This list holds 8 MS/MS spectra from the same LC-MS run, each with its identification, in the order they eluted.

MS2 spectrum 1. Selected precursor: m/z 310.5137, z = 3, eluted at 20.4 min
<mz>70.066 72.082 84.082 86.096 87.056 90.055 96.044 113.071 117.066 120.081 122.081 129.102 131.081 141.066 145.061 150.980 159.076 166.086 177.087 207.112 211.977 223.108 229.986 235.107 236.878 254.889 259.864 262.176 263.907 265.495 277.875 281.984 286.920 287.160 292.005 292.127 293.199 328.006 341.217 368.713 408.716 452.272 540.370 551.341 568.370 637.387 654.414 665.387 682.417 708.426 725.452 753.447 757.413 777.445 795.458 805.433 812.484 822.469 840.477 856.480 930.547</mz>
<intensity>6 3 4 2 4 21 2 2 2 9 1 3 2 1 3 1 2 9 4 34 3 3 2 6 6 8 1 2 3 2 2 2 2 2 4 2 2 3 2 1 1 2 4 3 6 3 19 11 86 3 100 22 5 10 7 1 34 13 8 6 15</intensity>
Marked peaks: 72.082 (imm(V)) | 87.056 (imm(N)) | 90.055 (y1) | 120.081 (b2-NH3^2+) | 159.076 (y2-H2O) | 177.087 (y2) | 368.713 (b7-NH3^2+) | 452.272 (b4-NH3) | 540.370 (a5) | 551.341 (b5-NH3) | 568.370 (b5) | 654.414 (a6) | 665.387 (b6-NH3) | 682.417 (b6) | 725.452 (a7) | 753.447 (b7) | 812.484 (a8) | 822.469 (b8-H2O) | 840.477 (b8)
Interpretation: RVRGVNASA
Posterior probability: 98%
PTMs: none | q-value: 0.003 | Precursor neutral mass: 928.519 Da

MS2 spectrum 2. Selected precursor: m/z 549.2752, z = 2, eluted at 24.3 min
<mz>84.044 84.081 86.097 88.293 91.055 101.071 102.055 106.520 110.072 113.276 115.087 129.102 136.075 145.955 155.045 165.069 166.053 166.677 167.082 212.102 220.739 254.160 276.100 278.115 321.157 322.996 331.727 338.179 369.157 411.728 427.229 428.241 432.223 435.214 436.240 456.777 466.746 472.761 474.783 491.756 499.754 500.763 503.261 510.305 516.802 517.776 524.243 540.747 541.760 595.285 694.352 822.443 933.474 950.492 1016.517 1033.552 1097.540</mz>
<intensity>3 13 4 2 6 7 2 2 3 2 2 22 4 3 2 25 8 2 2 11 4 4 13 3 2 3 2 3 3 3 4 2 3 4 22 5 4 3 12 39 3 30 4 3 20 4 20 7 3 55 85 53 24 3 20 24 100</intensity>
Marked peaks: 84.044 (imm(E-H2O)) | 84.081 (imm(K-NH3)) | 101.071 (imm(Q)) | 102.055 (imm(E)) | 136.075 (imm(Y)) | 212.102 (b2-CH4SO) | 276.100 (b2) | 321.157 (y2-NH3) | 338.179 (y2) | 411.728 (y7^2+) | 466.746 (y8-H2O^2+) | 503.261 (b4) | 524.243 (y4) | 595.285 (y5) | 694.352 (y6) | 822.443 (y7) | 933.474 (y8-NH3) | 950.492 (y8) | 1097.540 (precursor)
Interpretation: M[+15.9949]QKVAGERY
Posterior probability: 99%
PTMs: oxidation on M1 | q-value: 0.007 | Precursor neutral mass: 1096.536 Da

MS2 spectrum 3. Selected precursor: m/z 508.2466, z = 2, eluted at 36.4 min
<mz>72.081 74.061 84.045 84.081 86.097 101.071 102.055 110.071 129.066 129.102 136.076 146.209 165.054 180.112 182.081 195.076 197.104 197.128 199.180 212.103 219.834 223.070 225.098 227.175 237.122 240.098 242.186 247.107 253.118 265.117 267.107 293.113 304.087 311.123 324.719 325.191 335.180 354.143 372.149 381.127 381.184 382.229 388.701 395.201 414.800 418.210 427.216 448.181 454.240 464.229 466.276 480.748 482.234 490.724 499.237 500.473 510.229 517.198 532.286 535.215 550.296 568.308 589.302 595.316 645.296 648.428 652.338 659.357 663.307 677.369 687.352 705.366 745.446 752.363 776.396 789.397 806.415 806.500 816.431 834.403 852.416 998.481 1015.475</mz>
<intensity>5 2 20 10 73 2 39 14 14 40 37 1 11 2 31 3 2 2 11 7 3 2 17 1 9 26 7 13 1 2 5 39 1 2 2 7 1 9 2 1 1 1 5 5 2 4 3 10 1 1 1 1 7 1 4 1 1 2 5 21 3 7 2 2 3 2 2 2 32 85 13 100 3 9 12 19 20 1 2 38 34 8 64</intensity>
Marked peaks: 84.045 (a1) | 84.081 (imm(K-NH3)) | 86.097 (imm(L/I)) | 101.071 (imm(Q)) | 102.055 (imm(E)) | 110.071 (imm(H)) | 136.076 (imm(Y)) | 182.081 (y1) | 197.104 (internal-SH-CO) | 212.103 (a2) | 223.070 (b2-NH3) | 225.098 (internal-SH) | 240.098 (b2) | 242.186 (internal-IK) | 267.107 (internal-HE) | 293.113 (y2-H2O) | 311.123 (y2) | 325.191 (a3) | 354.143 (internal-SHE) | 388.701 (y6^2+) | 448.181 (y3) | 466.276 (internal-IKSH) | 482.234 (internal-KSHE) | 499.237 (precursor-H2O^2+) | 517.198 (y4-H2O) | 535.215 (y4) | 550.296 (b5-H2O) | 568.308 (b5) | 645.296 (y5-H2O) | 663.307 (y5) | 677.369 (a6) | 687.352 (b6-H2O) | 705.366 (b6) | 776.396 (y6) | 806.415 (a7) | 834.403 (b7)
Interpretation: [-17.0265]-QQIKSHEY
Posterior probability: 99%
PTMs: cyclisation to pyroglutamate on the N-terminus | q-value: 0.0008 | Precursor neutral mass: 1014.479 Da

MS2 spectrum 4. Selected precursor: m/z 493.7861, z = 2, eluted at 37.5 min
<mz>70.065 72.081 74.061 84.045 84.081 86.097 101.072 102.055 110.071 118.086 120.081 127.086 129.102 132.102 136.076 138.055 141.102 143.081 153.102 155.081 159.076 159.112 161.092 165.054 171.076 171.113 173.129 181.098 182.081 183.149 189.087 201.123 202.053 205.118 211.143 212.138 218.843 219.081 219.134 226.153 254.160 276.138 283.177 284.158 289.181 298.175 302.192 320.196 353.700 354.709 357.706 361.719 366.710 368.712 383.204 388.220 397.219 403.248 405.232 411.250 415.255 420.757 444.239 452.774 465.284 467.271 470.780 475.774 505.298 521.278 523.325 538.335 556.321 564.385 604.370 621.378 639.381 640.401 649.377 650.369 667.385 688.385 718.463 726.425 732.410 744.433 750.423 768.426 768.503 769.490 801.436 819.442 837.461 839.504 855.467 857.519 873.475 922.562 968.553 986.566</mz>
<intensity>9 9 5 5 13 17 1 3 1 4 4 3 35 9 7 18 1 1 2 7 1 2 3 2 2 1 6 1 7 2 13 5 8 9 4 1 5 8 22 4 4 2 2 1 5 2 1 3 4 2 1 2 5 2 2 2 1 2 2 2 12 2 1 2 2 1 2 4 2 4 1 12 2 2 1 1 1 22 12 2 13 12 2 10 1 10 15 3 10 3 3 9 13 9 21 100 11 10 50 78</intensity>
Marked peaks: 70.065 (imm(P)) | 72.081 (imm(V)) | 74.061 (imm(T)) | 84.045 (imm(E-H2O)) | 84.081 (imm(K-NH3)) | 86.097 (imm(L/I)) | 102.055 (a1) | 132.102 (y1) | 201.123 (y2-H2O) | 219.134 (y2) | 383.204 (b3) | 505.298 (y5) | 521.278 (b5-H2O) | 604.370 (y6) | 649.377 (b6-H2O) | 667.385 (b6) | 750.423 (b7-H2O) | 837.461 (b8-H2O) | 839.504 (y8-H2O) | 855.467 (b8) | 857.519 (y8) | 986.566 (precursor)
Interpretation: EPRVGKTSL
Posterior probability: 99%
PTMs: none | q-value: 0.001 | Precursor neutral mass: 985.558 Da

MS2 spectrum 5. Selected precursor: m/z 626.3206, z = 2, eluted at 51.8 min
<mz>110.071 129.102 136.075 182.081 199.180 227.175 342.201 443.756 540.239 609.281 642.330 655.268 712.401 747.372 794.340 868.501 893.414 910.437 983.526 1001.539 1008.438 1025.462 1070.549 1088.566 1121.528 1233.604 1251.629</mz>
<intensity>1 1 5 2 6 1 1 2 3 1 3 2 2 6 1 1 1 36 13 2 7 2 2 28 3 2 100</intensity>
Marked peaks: 136.075 (imm(Y)) | 182.081 (y1) | 199.180 (a2) | 227.175 (b2) | 342.201 (b3) | 540.239 (y4) | 655.268 (y5) | 712.401 (b6) | 794.340 (y6-NH3) | 868.501 (b7) | 893.414 (y7-NH3) | 910.437 (y7) | 983.526 (b8) | 1008.438 (y8-NH3) | 1025.462 (y8) | 1070.549 (b9) | 1121.528 (y9-NH3) | 1251.629 (precursor)
Interpretation: LLDVRDRDSY
Posterior probability: 99%
PTMs: none | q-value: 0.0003 | Precursor neutral mass: 1250.627 Da

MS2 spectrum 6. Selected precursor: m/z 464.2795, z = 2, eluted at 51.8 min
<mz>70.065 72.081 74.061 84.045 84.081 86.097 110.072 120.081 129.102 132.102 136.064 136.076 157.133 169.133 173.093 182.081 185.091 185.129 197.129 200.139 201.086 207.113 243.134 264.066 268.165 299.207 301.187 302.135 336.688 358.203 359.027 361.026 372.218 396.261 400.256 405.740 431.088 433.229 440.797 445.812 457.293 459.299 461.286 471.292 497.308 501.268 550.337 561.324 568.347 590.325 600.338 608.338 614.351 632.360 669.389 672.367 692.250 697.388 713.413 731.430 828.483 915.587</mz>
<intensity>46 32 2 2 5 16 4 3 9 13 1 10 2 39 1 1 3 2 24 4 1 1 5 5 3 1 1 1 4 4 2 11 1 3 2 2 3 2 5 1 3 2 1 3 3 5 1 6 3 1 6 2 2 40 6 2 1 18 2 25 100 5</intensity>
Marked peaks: 70.065 (imm(P)) | 72.081 (imm(V)) | 74.061 (imm(T)) | 84.045 (imm(E-H2O)) | 84.081 (imm(K-NH3)) | 86.097 (imm(L/I)) | 132.102 (y1) | 169.133 (a2) | 173.093 (internal-TA) | 197.129 (b2) | 200.139 (internal-AK) | 201.086 (internal-AE) | 243.134 (y2-H2O) | 268.165 (internal-PVA) | 299.207 (internal-VAK) | 301.187 (internal-AKT) | 302.135 (internal-TAE) | 396.261 (internal-PVAK) | 400.256 (internal-VAKT) | 405.740 (y8-H2O^2+) | 433.229 (y4) | 497.308 (internal-PVAKT) | 561.324 (y5) | 568.347 (internal-PVAKTA) | 614.351 (y6-H2O) | 632.360 (y6) | 713.413 (y7-H2O) | 731.430 (y7) | 828.483 (y8)
Interpretation: VPVAKTAEL
Posterior probability: 99%
PTMs: none | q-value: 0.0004 | Precursor neutral mass: 926.544 Da

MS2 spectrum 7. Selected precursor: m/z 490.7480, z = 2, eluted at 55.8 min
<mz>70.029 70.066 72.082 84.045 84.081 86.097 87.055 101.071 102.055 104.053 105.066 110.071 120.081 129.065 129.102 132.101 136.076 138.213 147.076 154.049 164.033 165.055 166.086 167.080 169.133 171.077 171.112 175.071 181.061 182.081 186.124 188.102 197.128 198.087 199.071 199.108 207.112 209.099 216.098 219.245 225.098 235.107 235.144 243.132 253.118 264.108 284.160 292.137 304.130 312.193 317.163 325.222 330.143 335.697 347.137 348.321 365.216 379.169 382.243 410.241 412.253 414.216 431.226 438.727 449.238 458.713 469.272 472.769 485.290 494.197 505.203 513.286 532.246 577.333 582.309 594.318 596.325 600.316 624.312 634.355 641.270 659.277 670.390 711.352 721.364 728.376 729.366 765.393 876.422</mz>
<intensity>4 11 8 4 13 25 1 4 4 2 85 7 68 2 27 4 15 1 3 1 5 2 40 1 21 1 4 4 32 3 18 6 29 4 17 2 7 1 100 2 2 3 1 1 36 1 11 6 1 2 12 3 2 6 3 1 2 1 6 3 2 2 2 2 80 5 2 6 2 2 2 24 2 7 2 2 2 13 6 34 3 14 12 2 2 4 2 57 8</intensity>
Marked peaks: 70.066 (imm(P)) | 72.082 (imm(V)) | 84.045 (imm(Q-NH3)) | 84.081 (imm(K-NH3)) | 101.071 (imm(Q)) | 104.053 (imm(M)) | 120.081 (imm(F)) | 166.086 (y1) | 169.133 (internal-PV-CO) | 186.124 (internal-GK) | 188.102 (a2) | 197.128 (internal-PV) | 198.087 (b2-H2O) | 199.071 (b2-NH3) | 216.098 (b2) | 235.107 (y2-H2O) | 253.118 (y2) | 284.160 (internal-PVS) | 317.163 (internal-MGK) | 325.222 (internal-KPV) | 347.137 (b3) | 382.243 (internal-GKPV) | 412.253 (internal-KPVS) | 414.216 (internal-MGKP) | 431.226 (y4-H2O) | 449.238 (y4) | 577.333 (y5) | 634.355 (y6) | 711.352 (b7-NH3) | 728.376 (b7) | 765.393 (y7) | 876.422 (y8-NH3)
Interpretation: SQMGKPVSF
Posterior probability: 99%
PTMs: none | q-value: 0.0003 | Precursor neutral mass: 979.481 Da

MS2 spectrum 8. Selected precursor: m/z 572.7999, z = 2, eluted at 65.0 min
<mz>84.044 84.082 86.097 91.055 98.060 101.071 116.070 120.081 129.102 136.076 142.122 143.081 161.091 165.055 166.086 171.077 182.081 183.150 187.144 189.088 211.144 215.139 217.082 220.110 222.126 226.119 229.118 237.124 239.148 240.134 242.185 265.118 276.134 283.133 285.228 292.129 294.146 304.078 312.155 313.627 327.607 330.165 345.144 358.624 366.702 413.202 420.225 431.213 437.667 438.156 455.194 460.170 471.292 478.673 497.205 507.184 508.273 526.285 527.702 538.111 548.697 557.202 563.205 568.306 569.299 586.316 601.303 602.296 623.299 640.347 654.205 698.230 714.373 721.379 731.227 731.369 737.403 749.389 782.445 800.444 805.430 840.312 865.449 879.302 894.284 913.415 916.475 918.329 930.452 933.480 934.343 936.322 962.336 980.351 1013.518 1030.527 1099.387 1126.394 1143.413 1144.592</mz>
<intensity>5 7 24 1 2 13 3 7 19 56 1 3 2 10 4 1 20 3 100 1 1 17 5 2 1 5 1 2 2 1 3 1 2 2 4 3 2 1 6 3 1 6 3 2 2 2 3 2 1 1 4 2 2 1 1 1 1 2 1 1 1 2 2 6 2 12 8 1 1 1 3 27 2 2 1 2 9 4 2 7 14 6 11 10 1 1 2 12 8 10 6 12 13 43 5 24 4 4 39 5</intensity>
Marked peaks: 84.044 (imm(Q-NH3)) | 84.082 (imm(K-NH3)) | 86.097 (imm(L/I)) | 101.071 (imm(Q)) | 136.076 (imm(Y)) | 182.081 (y1) | 187.144 (a2) | 215.139 (b2) | 312.155 (b3-H2O) | 330.165 (b3) | 345.144 (y2) | 413.202 (b4-H2O) | 420.225 (internal-KQY) | 431.213 (b4) | 455.194 (y3-H2O) | 471.292 (internal-TIKQ) | 526.285 (b5-H2O) | 601.303 (y4) | 714.373 (y5) | 782.445 (b7-H2O) | 800.444 (b7) | 930.452 (y7) | 1144.592 (precursor)
Interpretation: TLDTIKQYY
Posterior probability: 99%
PTMs: none | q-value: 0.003 | Precursor neutral mass: 1143.585 Da

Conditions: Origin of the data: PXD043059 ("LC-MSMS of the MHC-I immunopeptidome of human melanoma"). Sample origin: Homo sapiens. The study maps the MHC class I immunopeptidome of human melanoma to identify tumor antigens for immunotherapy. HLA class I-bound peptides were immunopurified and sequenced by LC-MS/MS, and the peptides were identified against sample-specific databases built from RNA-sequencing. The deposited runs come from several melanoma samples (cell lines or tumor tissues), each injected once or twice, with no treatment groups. Sample conditions: extract: MHC class I immunoprecipitated peptides. No digest: the peptides were measured without adding a protease. Data acquired on orbitrap.